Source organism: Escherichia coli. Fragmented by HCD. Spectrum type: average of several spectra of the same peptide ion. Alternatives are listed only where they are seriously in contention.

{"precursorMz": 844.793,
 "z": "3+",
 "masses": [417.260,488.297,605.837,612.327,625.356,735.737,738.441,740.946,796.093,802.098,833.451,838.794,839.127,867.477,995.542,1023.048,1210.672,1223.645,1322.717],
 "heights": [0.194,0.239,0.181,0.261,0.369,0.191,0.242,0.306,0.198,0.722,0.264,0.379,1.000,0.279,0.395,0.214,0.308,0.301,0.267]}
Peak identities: y4 = 417.260 | y5 = 488.297 | y6 = 625.356 | y7 = 738.441 | y8 = 867.477 | y9 = 995.542 | y11 = 1210.672 | y11 2+ = 605.837 | y20 3+ = 735.737 | b11 = 1223.645 | b11 2+ = 612.327 | b12 = 1322.717 | b15 2+ = 833.451 | b18 2+ = 1023.048 | precursor-H2O 3+ = 838.794 | precursor-NH3 3+ = 839.127
Top hit: LVDRPTVQANEVSKQELHAGGRK
Posterior probability: 90%
Other possibilities: n/a
Formula: C107H182N36O35
Matched intensity: 81%
Bonds covered: 9 of 22
Species: Escherichia coli